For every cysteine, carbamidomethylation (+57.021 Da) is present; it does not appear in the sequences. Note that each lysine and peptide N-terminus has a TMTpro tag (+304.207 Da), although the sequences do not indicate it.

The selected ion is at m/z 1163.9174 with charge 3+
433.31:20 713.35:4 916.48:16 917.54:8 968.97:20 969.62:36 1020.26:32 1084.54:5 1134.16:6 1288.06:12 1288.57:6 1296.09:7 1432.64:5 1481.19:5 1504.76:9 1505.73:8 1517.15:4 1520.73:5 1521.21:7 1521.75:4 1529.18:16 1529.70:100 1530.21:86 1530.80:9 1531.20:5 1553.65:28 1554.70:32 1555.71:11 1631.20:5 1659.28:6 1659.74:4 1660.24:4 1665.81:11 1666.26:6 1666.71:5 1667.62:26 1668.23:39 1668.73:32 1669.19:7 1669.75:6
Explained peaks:
916.48 y8
1553.65 y14
1668.73 y15
1296.09 y23^2
1432.64 y26^2
1481.19 y27^2
1529.70 y28^2
1020.26 y28^3
433.31 b1
713.35 b11^2
968.97 b15^2
1288.06 b21^2
1517.15 b25^2
1504.76 b12-H2O
917.54 y8 iso1
1505.73 b12-H2O iso1
1554.70 y14 iso1
ID: QPPSGELAGQRPWIDACYGADTVEEIVAR, 90%
Modified residues: only the fixed ones
Chemical formula: C146[13C]7H238N40[15N]2O49S
Precursor error: -0.4 ppm
Matched intensity: 52%
Bond coverage: 9 of 28
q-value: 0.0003
Protein: 3-hydroxyisobutyryl-CoA hydrolase (KY5_7616, A0A291QMC7)
Organism: Streptomyces formicae
Observed mass: 3488.730 Da
Residues the ladder does not order: S4-E6, L7-R11, P12-I14, A16-D21, T22-E25, I26-R29

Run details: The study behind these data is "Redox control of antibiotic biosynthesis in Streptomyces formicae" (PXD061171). Species sampled: Streptomyces formicae. The sample: material: whole-cell biomass; medium: SFM agar; time: 5 days growth. Digestion of the proteins employed trypsin. Mass spectrometer Orbitrap Eclipse, fragmentation CID. MS2 resolution: low (0.5 m/z tolerance).